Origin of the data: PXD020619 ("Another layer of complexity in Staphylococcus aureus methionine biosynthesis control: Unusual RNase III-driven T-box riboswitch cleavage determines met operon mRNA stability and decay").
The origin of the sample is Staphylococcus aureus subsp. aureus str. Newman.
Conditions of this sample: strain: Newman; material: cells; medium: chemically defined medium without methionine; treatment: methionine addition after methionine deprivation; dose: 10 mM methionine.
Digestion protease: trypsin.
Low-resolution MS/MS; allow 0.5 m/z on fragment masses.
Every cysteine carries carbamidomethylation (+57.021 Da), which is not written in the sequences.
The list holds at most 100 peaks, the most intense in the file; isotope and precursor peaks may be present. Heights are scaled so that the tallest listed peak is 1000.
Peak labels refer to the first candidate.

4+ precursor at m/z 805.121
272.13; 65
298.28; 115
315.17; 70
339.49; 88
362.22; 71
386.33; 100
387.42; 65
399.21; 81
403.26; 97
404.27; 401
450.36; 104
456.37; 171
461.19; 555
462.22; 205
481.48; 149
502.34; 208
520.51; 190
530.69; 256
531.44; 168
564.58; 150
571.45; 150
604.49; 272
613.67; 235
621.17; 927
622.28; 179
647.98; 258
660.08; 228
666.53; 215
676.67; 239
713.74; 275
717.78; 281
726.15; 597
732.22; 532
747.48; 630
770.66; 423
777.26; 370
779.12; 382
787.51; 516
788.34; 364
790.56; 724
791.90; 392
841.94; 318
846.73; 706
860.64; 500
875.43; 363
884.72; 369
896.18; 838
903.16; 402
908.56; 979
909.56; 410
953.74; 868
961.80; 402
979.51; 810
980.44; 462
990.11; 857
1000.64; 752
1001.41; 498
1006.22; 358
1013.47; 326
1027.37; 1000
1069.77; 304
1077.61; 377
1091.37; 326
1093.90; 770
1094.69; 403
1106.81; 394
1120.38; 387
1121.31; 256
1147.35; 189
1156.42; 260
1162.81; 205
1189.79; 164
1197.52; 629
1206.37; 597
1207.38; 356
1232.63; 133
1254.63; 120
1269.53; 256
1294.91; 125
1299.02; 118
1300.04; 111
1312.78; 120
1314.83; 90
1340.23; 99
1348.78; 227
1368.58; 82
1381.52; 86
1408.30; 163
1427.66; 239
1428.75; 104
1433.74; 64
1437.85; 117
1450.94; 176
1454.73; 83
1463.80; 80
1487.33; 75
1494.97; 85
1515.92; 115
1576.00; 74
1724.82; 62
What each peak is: {"404.27": "y3", "461.19": "y4", "621.17": "y5", "908.56": "y7", "1312.78": "y10", "1427.66": "y11", "884.72": "y14(2+)", "1006.22": "y17(2+)", "502.34": "b5", "604.49": "b11(2+)", "647.98": "b12(2+)", "676.67": "b13(2+)", "726.15": "b14(2+)", "846.73": "b16(2+)", "896.18": "b17(2+)", "953.74": "b18(2+)", "1027.37": "b19(2+)", "1206.37": "b22(2+)", "1299.02": "b23(2+)", "386.33": "y3-H2O", "298.28": "b3-H2O", "1433.74": "b14-NH3", "979.51": "y8 or b9", "1120.38": "y19(2+) or b20(2+)", "462.22": "y4+i", "622.28": "y5+i", "909.56": "y7+i", "1428.75": "y11+i"}
Putative peptide: VTDADFDSKVESGVQLVDFWATWCGPCK
Assignment confidence: 99%
PTMs: only the fixed ones
Monoisotopic mass: 3216.4532 Da
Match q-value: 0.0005